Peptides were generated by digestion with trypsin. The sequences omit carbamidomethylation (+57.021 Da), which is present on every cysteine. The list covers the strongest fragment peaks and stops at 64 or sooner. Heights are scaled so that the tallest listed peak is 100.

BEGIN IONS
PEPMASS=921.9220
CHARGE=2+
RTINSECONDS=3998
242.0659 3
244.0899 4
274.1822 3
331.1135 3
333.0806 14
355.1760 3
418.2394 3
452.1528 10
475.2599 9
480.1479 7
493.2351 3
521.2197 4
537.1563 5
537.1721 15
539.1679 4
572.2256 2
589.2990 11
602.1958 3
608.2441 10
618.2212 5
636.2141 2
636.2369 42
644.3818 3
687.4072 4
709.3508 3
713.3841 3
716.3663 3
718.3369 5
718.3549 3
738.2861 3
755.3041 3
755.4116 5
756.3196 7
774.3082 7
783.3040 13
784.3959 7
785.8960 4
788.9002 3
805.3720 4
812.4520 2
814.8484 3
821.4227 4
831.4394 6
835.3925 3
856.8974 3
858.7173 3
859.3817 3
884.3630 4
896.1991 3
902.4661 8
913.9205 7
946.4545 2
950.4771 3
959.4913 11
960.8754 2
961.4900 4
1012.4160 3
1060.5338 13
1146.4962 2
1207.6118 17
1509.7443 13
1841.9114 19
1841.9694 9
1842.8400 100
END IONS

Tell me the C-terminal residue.
Arginine (R)

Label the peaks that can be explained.
274.18 y2+ +VR; 418.24 y4+ +GS; 475.26 y5+ +G; 589.30 y6+ +N; 718.35 y7+ +E; 831.44 y8+ +L; 902.47 y9+ +A; 959.49 y10+ +G; 1060.53 y11+ +T; 1207.61 y12+ +F; 784.40 y16++; 333.08 b3+ +DCG; 480.15 b4+ +F; 537.17 b5+ +G; 636.24 b6+ +V; 783.30 b7+ +F; 884.36 b8+ +T; 1012.42 b10+ +GA; 608.24 a6+; 1842.84 precursor+

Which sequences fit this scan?
DCGFGVFTGALENGGSVR
Probability: 0.99
Close rivals: none close

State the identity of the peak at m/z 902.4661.
m/z 902.4661, ion y9+, the last 9 residues (ALENGGSVR), charge 1+.

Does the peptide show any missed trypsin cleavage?
No missed cleavages.